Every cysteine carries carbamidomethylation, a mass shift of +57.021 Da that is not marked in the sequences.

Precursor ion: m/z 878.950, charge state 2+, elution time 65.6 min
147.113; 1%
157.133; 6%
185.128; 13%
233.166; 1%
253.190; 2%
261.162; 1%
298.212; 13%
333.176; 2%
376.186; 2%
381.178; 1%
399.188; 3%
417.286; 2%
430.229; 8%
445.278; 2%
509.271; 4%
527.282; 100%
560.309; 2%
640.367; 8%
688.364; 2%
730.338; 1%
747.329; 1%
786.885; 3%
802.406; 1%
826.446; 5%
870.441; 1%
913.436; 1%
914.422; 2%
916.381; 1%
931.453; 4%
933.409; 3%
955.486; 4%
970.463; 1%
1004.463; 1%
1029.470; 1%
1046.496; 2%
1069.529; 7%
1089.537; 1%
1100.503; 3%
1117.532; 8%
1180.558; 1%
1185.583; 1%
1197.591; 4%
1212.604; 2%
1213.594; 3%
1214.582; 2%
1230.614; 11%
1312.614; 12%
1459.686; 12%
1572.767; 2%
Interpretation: ALLFDQNEWLPPGEK (0.99)
Modifications: none
Elemental formula: C82H121N19O24
Protein: Pre-mRNA-splicing factor ATP-dependent RNA helicase-like protein cdc28 (cdc28, Q10752)
Neutral mass: 1755.885 Da
Order taken from the database: A1-L2, G13-E14
Fragment ions:
147.113; 1% <y1>
157.133; 6% <a2>
185.128; 13% <b2>
233.166; 1% <int LF-CO>
253.190; 2% <?>
261.162; 1% <int LF>
298.212; 13% <b3>
333.176; 2% <y3>
376.186; 2% <int LFD>
381.178; 1% <int PPGE>
399.188; 3% <?>
417.286; 2% <a4>
430.229; 8% <y4>
445.278; 2% <b4>
509.271; 4% <y5-H2O>
527.282; 100% <y5>
560.309; 2% <b5>
640.367; 8% <y6>
688.364; 2% <b6>
730.338; 1% <y12++>
747.329; 1% <?>
786.885; 3% <y13++>
802.406; 1% <b7>
826.446; 5% <y7>
870.441; 1% <prec-NH3++>
913.436; 1% <b8-H2O>
914.422; 2% <b8-NH3>
916.381; 1% <?>
931.453; 4% <b8>
933.409; 3% <?>
955.486; 4% <y8>
970.463; 1% <?>
1004.463; 1% <?>
1029.470; 1% <?>
1046.496; 2% <?>
1069.529; 7% <y9>
1089.537; 1% <a9>
1100.503; 3% <b9-NH3>
1117.532; 8% <b9>
1180.558; 1% <y10-NH3>
1185.583; 1% <?>
1197.591; 4% <y10>
1212.604; 2% <b10-H2O>
1213.594; 3% <b10-NH3>
1214.582; 2% <?>
1230.614; 11% <b10>
1312.614; 12% <y11>
1459.686; 12% <y12>
1572.767; 2% <y13>

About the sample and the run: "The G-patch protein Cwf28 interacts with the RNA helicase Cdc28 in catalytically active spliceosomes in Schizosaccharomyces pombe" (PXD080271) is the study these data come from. Source organism: Schizosaccharomyces pombe. The protease used was trypsin. Fragmentation by HCD; spectra measured on LTQ Orbitrap Elite.